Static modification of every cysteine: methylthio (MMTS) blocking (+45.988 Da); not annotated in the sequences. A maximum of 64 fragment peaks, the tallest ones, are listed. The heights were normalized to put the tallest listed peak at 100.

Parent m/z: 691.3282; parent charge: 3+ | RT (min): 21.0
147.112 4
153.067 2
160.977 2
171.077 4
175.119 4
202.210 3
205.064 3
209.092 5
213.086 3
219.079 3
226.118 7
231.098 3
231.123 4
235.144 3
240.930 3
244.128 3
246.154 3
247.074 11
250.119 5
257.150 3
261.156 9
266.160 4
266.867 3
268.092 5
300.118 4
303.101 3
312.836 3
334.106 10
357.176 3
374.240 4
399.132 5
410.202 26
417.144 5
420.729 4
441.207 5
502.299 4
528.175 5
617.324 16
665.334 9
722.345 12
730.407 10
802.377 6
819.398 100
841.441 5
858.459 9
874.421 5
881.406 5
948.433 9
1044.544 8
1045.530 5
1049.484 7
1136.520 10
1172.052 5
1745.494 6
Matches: {"KHNDAVSEM(+15.99)GEQIDQLNK": "99%"}
Elemental formula: C84H138N26O33S
Precursor error: -0.6 ppm
Intensity explained: 25%
Order not fixed by the main ion series: K1-H2, N3-V6, S7-E8, G10-E11
What each peak is:
147.112 4 y1
153.067 2 ?
160.977 2 ?
171.077 4 ?
175.119 4 ?
202.210 3 ?
205.064 3 ?
209.092 5 ?
213.086 3 ?
219.079 3 ?
226.118 7 ?
231.098 3 ?
231.123 4 ?
235.144 3 ?
240.930 3 ?
244.128 3 y2-NH3
246.154 3 ?
247.074 11 ?
250.119 5 ?
257.150 3 ?
261.156 9 y2
266.160 4 b2
266.867 3 ?
268.092 5 ?
300.118 4 ?
303.101 3 ?
312.836 3 ?
334.106 10 ?
357.176 3 QID internal
374.240 4 y3
399.132 5 ?
410.202 26 ?
417.144 5 ?
420.729 4 y7-H2O++
441.207 5 b8++
502.299 4 y4
528.175 5 ?
617.324 16 y5
665.334 9 b6
722.345 12 ?
730.407 10 y6
802.377 6 ?
819.398 100 ?
841.441 5 y7-NH3
858.459 9 y7
874.421 5 ?
881.406 5 b8
948.433 9 ?
1044.544 8 y9
1045.530 5 ?
1049.484 7 ?
1136.520 10 ?
1172.052 5 ?
1745.494 6 ?
Probably co-isolated: MDSTEPPYSEAR, charge 2, m/z 691.80; its peaks: 175.119 = y1, 246.154 = y2, 247.074 = b2, 334.106 = b3, 722.345 = y6, 819.398 = y7, 948.433 = y8, 1049.484 = y9, 1136.520 = y10

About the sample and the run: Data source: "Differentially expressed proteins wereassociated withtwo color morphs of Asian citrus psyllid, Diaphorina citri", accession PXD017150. This sample is of Diaphorina citri origin. The digest was prepared with trypsin. Data were collected on Q Exactive.